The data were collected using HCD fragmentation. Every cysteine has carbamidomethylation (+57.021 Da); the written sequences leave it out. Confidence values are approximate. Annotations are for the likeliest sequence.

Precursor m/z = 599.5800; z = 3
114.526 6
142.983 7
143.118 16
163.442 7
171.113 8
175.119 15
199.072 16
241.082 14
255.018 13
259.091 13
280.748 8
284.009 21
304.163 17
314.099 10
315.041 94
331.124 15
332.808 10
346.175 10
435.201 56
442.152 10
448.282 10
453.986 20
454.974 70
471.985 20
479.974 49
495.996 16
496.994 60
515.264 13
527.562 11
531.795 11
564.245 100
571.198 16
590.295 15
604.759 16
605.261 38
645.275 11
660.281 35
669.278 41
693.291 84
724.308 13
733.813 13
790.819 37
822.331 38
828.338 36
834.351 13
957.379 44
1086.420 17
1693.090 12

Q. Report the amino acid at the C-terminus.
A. R, arginine.

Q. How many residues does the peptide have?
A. Its length is 14 residues.

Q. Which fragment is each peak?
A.
175.119	y(1)
199.072	b(2)-18
241.082	EE-18 internal
259.091	EE internal
304.163	y(2)
314.099	b(3)-18
331.124	SDQ internal
435.201	y(3)
442.152	b(4)-18
564.245	y(4)
571.198	b(5)-18
604.759	y(9)^2
660.281	y(10)-18^2
669.278	y(10)^2
693.291	y(5)
724.308	y(11)-18^2
790.819	y(12)^2
822.331	y(6)
828.338	b(7)-18
834.351	y(13)^2
957.379	b(8)-18
1086.420	b(9)-18

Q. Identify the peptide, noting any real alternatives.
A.
- ESDQEKEEEEEMER, 90%

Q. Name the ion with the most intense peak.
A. mz=564.245; ion=y(4); description=the last 4 residues (EMER), charge 1+

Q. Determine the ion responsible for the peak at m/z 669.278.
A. Peak at m/z 669.278, assigned y(10)^2: the last 10 residues (EKEEEEEMER), charge 2+.